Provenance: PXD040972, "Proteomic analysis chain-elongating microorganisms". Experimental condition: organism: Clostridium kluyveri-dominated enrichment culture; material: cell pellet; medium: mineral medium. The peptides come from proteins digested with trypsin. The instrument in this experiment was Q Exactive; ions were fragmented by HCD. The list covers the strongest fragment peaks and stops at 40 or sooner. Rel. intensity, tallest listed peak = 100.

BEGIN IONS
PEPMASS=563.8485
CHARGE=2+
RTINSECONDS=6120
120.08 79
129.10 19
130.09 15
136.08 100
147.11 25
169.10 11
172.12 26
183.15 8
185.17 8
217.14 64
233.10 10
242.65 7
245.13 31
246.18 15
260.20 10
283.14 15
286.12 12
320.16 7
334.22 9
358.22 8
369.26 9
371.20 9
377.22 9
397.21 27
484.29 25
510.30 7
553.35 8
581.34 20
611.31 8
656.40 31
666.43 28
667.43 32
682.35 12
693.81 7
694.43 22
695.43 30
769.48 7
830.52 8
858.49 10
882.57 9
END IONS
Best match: MIILPAIDLK
Estimated probability: 99%
Alternatives: none
Mods: none
Theoretical neutral mass: 1125.6832 Da
Error: -0.6 ppm
Cleavages seen: 5 of 9
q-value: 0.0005
Neutral mass: 1125.682 Da
Stretches of unproven order: M1-I2, P5-D8
Assignments: {"129.10": "y1-H2O", "130.09": "y1-NH3", "147.11": "y1", "217.14": "a2", "245.13": "b2", "260.20": "y2", "358.22": "b3", "397.21": "internal PAID", "656.40": "y6", "769.48": "y7", "882.57": "y8"}